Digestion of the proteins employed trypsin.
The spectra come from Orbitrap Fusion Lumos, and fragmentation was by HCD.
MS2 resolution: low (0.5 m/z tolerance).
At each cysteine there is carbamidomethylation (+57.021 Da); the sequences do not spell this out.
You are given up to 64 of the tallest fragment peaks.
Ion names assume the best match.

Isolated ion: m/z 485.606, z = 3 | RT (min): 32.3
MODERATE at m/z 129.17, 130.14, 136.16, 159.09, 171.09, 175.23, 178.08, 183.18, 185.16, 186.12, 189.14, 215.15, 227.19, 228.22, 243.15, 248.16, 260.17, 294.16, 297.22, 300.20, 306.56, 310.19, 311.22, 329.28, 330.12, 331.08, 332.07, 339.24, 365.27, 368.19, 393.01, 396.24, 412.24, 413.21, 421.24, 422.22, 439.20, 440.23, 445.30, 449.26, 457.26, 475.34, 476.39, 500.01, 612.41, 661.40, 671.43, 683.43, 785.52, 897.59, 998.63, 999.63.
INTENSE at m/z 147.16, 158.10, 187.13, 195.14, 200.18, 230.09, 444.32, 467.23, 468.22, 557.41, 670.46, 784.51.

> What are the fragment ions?
147.16 y1+, 248.16 y2+, 475.34 y5+, 612.41 y6+, 683.43 y7+, 784.51 y8+, 393.01 y8++, 897.59 y9+, 449.26 y9++, 300.20 y9+++, 998.63 y10+, 500.01 y10++, 230.09 b2+, 457.26 b4+, 422.22 b8++, 129.17 y1-H2O+, 439.20 b4-H2O+, 785.52 y8+ iso1, 999.63 y10+ iso1

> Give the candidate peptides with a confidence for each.
- TQNITITAHGGLTK, 99%